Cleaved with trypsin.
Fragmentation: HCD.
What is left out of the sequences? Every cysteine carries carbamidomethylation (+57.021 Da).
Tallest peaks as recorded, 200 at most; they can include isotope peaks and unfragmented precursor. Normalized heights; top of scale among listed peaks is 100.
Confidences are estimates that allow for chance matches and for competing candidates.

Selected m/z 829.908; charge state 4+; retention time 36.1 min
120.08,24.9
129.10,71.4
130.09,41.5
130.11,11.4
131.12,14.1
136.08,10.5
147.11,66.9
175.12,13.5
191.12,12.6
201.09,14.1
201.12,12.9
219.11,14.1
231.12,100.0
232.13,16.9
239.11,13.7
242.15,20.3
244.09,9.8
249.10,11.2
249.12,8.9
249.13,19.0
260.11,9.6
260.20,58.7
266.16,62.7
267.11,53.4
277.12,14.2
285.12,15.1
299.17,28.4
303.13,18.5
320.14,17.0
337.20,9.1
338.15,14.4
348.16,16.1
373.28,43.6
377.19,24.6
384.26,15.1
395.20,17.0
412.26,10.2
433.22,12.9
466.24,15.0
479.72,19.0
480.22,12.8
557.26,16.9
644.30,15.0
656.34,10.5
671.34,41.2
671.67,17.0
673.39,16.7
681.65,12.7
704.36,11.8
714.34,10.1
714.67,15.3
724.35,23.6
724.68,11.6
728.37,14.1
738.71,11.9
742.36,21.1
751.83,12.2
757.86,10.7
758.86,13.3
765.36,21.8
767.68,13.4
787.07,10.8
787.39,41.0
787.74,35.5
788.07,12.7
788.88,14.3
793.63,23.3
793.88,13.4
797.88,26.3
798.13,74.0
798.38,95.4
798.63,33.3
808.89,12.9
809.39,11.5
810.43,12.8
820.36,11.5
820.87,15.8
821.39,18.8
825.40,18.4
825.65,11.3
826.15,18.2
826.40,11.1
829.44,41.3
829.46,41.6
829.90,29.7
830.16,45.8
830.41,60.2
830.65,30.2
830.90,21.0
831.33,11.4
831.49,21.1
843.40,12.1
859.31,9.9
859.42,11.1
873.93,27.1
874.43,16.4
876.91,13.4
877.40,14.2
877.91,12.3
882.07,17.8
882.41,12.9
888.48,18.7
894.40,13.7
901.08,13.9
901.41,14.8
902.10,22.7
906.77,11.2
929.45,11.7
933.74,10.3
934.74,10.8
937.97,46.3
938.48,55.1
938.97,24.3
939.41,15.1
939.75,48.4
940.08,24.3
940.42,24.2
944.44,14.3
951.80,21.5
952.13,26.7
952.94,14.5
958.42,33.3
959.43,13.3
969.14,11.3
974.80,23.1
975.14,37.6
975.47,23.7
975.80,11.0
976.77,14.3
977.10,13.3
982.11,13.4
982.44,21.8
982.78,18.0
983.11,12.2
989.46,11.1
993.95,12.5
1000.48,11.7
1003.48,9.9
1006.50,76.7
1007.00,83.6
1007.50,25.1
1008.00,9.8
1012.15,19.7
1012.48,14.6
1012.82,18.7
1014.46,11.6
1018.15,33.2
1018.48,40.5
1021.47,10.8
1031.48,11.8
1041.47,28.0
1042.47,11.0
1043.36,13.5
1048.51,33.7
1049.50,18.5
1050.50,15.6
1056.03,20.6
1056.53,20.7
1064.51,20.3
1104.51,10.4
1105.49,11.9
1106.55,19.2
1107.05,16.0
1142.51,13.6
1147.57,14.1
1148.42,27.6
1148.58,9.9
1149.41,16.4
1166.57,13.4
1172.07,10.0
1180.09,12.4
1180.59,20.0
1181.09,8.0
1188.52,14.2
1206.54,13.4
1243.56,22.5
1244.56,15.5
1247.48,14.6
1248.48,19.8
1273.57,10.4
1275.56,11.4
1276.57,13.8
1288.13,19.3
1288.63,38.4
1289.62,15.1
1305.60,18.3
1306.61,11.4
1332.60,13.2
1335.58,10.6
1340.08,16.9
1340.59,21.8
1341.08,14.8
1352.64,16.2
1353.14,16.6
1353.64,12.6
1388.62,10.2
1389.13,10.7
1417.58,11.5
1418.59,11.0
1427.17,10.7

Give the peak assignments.
147.11 y1 +K
260.20 y2 +I
373.28 y3 +L
673.39 y6 +GQD
337.20 y6²⁺
888.48 y8 +TN
1048.51 y9 +C
1147.57 y10 +V
873.93 y15²⁺
937.97 y16²⁺ +K
1006.50 y17²⁺ +H
671.34 y17³⁺
1056.03 y18²⁺ +V
704.36 y18³⁺
1106.55 y19²⁺ +T
1180.09 y20²⁺ +F
787.07 y20³⁺
825.40 y21³⁺ +D
1288.13 y22²⁺ +T
1352.64 y23²⁺ +E
902.10 y23³⁺
974.80 y25³⁺ +AF
797.88 y27⁴⁺ +HE
266.16 b2 +KH
395.20 b3 +E
466.24 b4 +A
742.36 b6 +FE
843.40 b7 +T
958.42 b8 +D
479.72 b8²⁺
1105.49 b9 +F
1206.54 b10 +T
1305.60 b11 +V
901.08 b23³⁺
982.11 b25³⁺ +QD
129.10 y1-H2O
130.09 y1-NH3
1031.48 y9-NH3
249.13 b2-NH3
377.19 b3-H2O
644.30 b11-H2O²⁺
825.65 precursor-NH3⁴⁺
191.12 int AF-CO
201.09 int EA
201.12 int TV
219.11 int AF
239.11 int HE-CO
244.09 int QD
249.10 int HE-H2O
249.12 int FT
260.11 int VC
267.11 int HE
277.12 int FE
320.14 int HEA-H2O
338.15 int HEA
348.16 int EAF
120.08 F immonium
130.11 y1-H2O+i
480.22 b8²⁺+i
671.67 y17³⁺+i
798.13 y27⁴⁺+i
798.38 y27⁴⁺+2i
798.63 y27⁴⁺+3i
874.43 y15²⁺+i
901.41 b23³⁺+i
938.48 y16²⁺+i
959.43 b8+i
975.14 y25³⁺+i
975.47 y25³⁺+2i
975.80 y25³⁺+3i
982.44 b25³⁺+i
982.78 b25³⁺+2i
983.11 b25³⁺+3i
1007.00 y17²⁺+i
1007.50 y17²⁺+2i
1008.00 y17²⁺+3i
1056.53 y18²⁺+i
1107.05 y19²⁺+i
1148.58 y10+i
1180.59 y20²⁺+i
1181.09 y20²⁺+2i
1288.63 y22²⁺+i
1306.61 b11+i
1353.14 y23²⁺+i
1353.64 y23²⁺+2i

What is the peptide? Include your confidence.
KHEAFETDFTVHKDRVNDVCTNGQDLIK
Estimated probability: 99%